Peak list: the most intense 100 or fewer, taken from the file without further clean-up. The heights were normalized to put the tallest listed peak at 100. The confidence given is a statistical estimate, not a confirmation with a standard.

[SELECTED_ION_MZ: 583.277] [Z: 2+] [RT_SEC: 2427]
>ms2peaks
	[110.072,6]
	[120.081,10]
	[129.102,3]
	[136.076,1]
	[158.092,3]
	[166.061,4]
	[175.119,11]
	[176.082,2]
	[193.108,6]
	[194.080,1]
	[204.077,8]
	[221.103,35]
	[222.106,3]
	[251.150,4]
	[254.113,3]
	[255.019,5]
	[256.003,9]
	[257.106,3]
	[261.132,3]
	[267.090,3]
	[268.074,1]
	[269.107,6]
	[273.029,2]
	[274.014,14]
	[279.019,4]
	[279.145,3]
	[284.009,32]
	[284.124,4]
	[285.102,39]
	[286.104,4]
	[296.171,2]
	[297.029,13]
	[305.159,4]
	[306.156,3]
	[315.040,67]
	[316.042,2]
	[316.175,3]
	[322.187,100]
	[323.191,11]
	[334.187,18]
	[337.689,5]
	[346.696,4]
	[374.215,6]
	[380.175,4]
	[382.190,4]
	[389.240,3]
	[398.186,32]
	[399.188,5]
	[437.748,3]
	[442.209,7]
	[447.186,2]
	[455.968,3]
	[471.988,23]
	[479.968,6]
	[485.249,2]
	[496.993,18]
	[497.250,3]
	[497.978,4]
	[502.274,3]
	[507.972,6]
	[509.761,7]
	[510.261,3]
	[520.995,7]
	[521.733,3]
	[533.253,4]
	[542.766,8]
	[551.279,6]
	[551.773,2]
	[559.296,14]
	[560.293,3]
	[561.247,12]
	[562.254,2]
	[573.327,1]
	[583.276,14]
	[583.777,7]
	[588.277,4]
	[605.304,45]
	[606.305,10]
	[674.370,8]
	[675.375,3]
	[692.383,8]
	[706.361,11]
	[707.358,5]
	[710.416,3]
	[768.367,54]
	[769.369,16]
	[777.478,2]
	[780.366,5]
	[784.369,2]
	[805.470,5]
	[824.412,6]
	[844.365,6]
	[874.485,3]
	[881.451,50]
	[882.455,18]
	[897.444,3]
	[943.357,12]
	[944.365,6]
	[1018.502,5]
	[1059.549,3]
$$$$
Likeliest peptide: M(+15.99)HLYPADFR
Match probability: 0.99
Could also be: none close
Modifications: oxidation on M1; Calculated mass: 1164.5386 Da; Share of listed intensity explained: 58%; Taxon: Homo sapiens
Peak identities:
m/z 175.119: y1
m/z 322.187: y2
m/z 605.304: y5
m/z 768.367: y6
m/z 881.451: y7
m/z 1018.502: y8
m/z 509.761: y8++
m/z 285.102: b2
m/z 398.186: b3
m/z 561.247: b4
m/z 844.365: b7
m/z 158.092: y1-NH3
m/z 305.159: y2-NH3
m/z 588.277: y5-NH3
m/z 221.103: b2-CH4SO
m/z 267.090: b2-H2O
m/z 334.187: b3-CH4SO
m/z 380.175: b3-H2O
m/z 497.250: b4-CH4SO
m/z 780.366: b7-CH4SO
m/z 257.106: a2
m/z 533.253: a4
m/z 551.279: p-CH4SO++
m/z 583.276: p++
m/z 251.150: int(HL)
m/z 284.124: int(PAD)
m/z 447.186: int(YPAD)
m/z 110.072: imm. H
m/z 120.081: imm. F
m/z 136.076: imm. Y
m/z 222.106: b2-CH4SO 13C
m/z 286.104: b2 13C
m/z 323.191: y2 13C
m/z 399.188: b3 13C
m/z 510.261: y8++ 13C
m/z 562.254: b4 13C
m/z 583.777: p++ 13C
m/z 606.305: y5 13C
m/z 769.369: y6 13C
m/z 882.455: y7 13C

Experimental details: The sample was prepared from Homo sapiens. The protein sample was treated with trypsin for digestion. Ions fragmented via HCD.